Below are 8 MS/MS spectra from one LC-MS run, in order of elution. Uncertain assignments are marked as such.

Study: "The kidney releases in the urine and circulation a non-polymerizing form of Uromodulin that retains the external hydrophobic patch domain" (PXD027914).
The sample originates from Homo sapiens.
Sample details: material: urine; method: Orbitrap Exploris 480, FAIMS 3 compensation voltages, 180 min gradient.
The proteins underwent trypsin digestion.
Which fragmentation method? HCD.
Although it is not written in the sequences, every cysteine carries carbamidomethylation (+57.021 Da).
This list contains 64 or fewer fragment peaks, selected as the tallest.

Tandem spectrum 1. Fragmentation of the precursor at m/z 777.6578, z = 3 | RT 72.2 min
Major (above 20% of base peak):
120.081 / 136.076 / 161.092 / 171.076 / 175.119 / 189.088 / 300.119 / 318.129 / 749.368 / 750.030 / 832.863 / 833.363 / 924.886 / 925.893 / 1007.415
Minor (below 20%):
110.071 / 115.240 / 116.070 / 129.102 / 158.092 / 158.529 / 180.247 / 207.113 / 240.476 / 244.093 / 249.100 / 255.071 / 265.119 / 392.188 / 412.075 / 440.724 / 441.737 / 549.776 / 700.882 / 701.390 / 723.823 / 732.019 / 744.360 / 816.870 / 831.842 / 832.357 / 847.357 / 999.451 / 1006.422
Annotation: [(175.119, "y1"), (441.737, "y6^2"), (549.776, "y8^2"), (832.863, "y13^2"), (925.893, "y15^2"), (1007.415, "y16^2"), (189.088, "b2"), (318.129, "b3"), (158.092, "y1-NH3"), (171.076, "b2-H2O"), (300.119, "b3-H2O"), (161.092, "a2"), (244.093, "internal-GEG"), (136.076, "Y immonium"), (833.363, "y13^2 M+1")]
Shortlist: {"STEYGEGYACDTDLRGW[Dioxidation]YR": "doubtful"}

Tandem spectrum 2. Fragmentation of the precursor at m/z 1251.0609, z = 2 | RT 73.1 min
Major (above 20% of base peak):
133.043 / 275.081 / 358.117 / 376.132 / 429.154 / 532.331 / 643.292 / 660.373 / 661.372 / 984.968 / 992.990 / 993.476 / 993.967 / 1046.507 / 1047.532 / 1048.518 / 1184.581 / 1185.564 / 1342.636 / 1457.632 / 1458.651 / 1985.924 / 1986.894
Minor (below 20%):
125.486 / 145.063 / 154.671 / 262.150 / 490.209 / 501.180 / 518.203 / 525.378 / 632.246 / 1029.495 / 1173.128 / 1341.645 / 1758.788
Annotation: [(262.150, "y2"), (660.373, "y6"), (1046.507, "y10"), (1341.645, "y13"), (275.081, "b2"), (376.132, "b3"), (518.203, "b5"), (1029.495, "y10-NH3"), (358.117, "b3-H2O"), (429.154, "b4-H2O"), (501.180, "b5-NH3"), (133.043, "a1"), (490.209, "a5"), (643.292, "internal-PMWLN[Deamidated]")]
Shortlist: {"CNTAAPMWLN[Deamidated]GTHPSSDEGIVSR": "fairly confident"}
Elemental formula: C104H161N31O37S2
Matched intensity: 33%

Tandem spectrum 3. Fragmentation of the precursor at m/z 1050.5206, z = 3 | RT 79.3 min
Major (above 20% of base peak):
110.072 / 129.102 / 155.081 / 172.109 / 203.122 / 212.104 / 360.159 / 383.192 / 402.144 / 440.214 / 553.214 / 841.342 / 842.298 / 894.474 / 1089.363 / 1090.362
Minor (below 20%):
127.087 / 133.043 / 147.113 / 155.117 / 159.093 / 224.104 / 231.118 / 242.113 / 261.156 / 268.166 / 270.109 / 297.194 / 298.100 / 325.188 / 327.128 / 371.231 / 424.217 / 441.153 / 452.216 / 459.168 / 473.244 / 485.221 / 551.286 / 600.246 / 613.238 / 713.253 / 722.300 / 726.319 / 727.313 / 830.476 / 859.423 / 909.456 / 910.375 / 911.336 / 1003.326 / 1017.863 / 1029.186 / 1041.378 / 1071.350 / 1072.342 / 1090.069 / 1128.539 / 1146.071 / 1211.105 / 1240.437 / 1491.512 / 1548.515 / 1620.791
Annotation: [(147.113, "y1"), (261.156, "y2"), (424.217, "y3"), (894.474, "y7"), (1146.071, "y20^2"), (231.118, "b2"), (360.159, "b3"), (473.244, "b4"), (859.423, "b7"), (1128.539, "b20^2"), (129.102, "y1-H2O"), (830.476, "y7-CH4SO"), (203.122, "a2"), (1029.186, "precursor-CH4SO^3")]
Shortlist: {"VMELEKEIAN[Deamidated]ATAKPEDRNDPM[Oxidation]LLYNK": "leaning", "VMELEKEIANATAKPEDRN[Deamidated]DPM[Oxidation]LLYNK": "doubtful"}

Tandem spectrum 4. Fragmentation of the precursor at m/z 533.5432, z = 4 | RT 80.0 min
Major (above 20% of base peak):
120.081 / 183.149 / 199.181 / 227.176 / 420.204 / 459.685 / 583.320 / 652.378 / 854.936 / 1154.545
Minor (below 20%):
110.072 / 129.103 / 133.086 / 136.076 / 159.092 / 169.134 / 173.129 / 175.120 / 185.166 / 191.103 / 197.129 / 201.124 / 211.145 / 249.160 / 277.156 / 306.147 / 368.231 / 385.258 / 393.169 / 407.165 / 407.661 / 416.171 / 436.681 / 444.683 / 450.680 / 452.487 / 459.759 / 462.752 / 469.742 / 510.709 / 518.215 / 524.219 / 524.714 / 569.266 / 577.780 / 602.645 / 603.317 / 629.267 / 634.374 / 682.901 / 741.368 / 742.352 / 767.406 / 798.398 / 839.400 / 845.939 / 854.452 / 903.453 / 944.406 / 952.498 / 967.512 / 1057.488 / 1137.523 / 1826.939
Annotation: [(175.120, "y1"), (385.258, "y3"), (741.368, "y13^2"), (798.398, "y14^2"), (854.936, "y15^2"), (903.453, "y16^2"), (602.645, "y16^3"), (227.176, "b2"), (368.231, "y3-NH3"), (652.378, "y6-H2O"), (767.406, "y7-H2O"), (967.512, "y9-H2O"), (845.939, "y15-H2O^2"), (1826.939, "b17-NH3"), (199.181, "a2"), (169.134, "internal-VP-CO"), (173.129, "internal-IS-CO"), (183.149, "internal-PL-CO"), (197.129, "internal-VP"), (201.124, "internal-IS"), (211.145, "internal-PL")]
Shortlist: {"IIVPLNN[Ammonia-loss]RENISDPTSPLR": "doubtful", "IIVPLNNREN[Ammonia-loss]ISDPTSPLR": "doubtful"}

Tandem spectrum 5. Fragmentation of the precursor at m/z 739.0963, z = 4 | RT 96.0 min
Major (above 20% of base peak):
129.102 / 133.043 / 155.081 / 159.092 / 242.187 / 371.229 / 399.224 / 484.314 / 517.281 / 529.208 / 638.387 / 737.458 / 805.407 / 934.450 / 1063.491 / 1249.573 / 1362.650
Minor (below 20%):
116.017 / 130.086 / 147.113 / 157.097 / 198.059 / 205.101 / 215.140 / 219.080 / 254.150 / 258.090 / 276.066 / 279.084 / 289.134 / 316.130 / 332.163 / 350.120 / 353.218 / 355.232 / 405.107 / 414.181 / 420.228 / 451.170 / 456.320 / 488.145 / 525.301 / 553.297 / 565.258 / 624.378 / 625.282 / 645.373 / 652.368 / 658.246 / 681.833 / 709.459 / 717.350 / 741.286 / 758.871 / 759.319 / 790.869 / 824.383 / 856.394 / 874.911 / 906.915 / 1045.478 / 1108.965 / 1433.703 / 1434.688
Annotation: [(147.113, "y1"), (420.228, "y3"), (517.281, "y4"), (645.373, "y5"), (805.407, "y6"), (934.450, "y7"), (1063.491, "y8"), (1249.573, "y9"), (1362.650, "y10"), (681.833, "y10^2"), (1433.703, "y11"), (717.350, "y11^2"), (790.869, "y12^2"), (856.394, "y13^2"), (906.915, "y14^2"), (1108.965, "y17^2"), (242.187, "b2"), (371.229, "b3"), (484.314, "b4"), (638.387, "b6"), (737.458, "b7"), (129.102, "y1-H2O"), (130.086, "y1-NH3"), (1045.478, "y8-H2O"), (758.871, "y12-CH4SO^2"), (874.911, "y14-CH4SO^2"), (353.218, "b3-H2O"), (456.320, "a4"), (709.459, "a7"), (155.081, "internal-PG"), (157.097, "internal-GV"), (219.080, "internal-M[Oxidation]A"), (254.150, "internal-PGV"), (258.090, "internal-PC"), (276.066, "internal-CN[Deamidated]"), (279.084, "internal-MM[Oxidation]"), (289.134, "internal-CK"), (316.130, "internal-WE"), (332.163, "internal-M[Oxidation]AL"), (350.120, "internal-MM[Oxidation]A"), (405.107, "internal-CN[Deamidated]E"), (414.181, "internal-PGVC"), (451.170, "internal-TMM[Oxidation]A"), (529.208, "internal-PGVCN[Deamidated]"), (658.246, "internal-PGVCN[Deamidated]E"), (133.043, "C(cam) immonium"), (159.092, "W immonium")]
Shortlist: {"LKELPGVCN[Deamidated]ETMM[Oxidation]ALWEECKPCLK": "fairly confident", "LKELPGVCN[Deamidated]ETM[Oxidation]MALWEECKPCLK": "doubtful"}
Elemental formula: C126H205N31O40S5
Matched intensity: 84%
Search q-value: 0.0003

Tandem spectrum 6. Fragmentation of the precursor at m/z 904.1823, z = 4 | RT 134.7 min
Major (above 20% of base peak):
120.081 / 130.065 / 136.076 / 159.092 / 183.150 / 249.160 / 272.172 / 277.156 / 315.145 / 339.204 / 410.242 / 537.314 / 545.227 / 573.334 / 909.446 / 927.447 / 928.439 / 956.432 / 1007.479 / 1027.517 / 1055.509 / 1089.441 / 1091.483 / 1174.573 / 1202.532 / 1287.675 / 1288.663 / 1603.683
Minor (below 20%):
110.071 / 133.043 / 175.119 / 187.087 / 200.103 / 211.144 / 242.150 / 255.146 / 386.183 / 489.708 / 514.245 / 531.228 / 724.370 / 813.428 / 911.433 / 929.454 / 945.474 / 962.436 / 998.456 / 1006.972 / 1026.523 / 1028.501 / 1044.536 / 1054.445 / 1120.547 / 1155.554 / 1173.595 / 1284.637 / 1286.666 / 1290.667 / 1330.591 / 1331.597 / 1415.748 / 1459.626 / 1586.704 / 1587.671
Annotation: nothing assigned
Shortlist: none found

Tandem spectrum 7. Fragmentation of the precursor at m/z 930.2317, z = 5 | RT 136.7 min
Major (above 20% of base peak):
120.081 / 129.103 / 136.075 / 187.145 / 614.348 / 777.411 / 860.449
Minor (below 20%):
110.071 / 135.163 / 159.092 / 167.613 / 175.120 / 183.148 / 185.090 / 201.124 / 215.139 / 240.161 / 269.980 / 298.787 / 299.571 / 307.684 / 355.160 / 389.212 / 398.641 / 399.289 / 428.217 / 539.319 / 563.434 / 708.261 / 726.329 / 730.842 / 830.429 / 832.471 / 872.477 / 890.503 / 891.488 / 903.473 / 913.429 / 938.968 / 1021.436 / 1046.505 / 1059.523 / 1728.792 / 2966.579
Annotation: [(614.348, "y5"), (307.684, "y5^2"), (777.411, "y6"), (389.212, "y6^2"), (890.503, "y7"), (215.139, "b2"), (830.429, "b7"), (129.103, "y1-H2O"), (872.477, "y7-H2O"), (539.319, "b5-H2O"), (187.145, "a2"), (185.090, "internal-PS"), (355.160, "internal-PEQ"), (120.081, "F immonium"), (136.075, "Y immonium")]
Shortlist: {"TIQTICLPSMYN[Deamidated]DPQFGTSCEITGFGKENSTDYLYPEQLK": "doubtful", "TIQTICLPSMYNDPQFGTSCEITGFGKEN[Deamidated]STDYLYPEQLK": "doubtful", "TIQTICLPSMYNDPQFGTSCEITGFGKENSTDYLYPEQLK picked at isotope +1": "doubtful", "TIQTICLPSMYNDPQ[Deamidated]FGTSCEITGFGKENSTDYLYPEQLK": "doubtful"}

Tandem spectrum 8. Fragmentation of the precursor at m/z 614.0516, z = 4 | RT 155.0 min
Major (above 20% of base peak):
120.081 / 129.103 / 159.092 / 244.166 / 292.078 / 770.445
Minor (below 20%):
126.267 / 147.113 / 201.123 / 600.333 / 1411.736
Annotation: [(147.113, "y1"), (244.166, "y2"), (600.333, "y5"), (770.445, "y7"), (292.078, "b2"), (129.103, "y1-H2O"), (201.123, "internal-SL"), (120.081, "F immonium"), (159.092, "W immonium")]
Shortlist: {"CMWSSALNSLN[Deamidated]LSFAGLEQVPK": "doubtful", "CMWSSALN[Deamidated]SLNLSFAGLEQVPK": "doubtful"}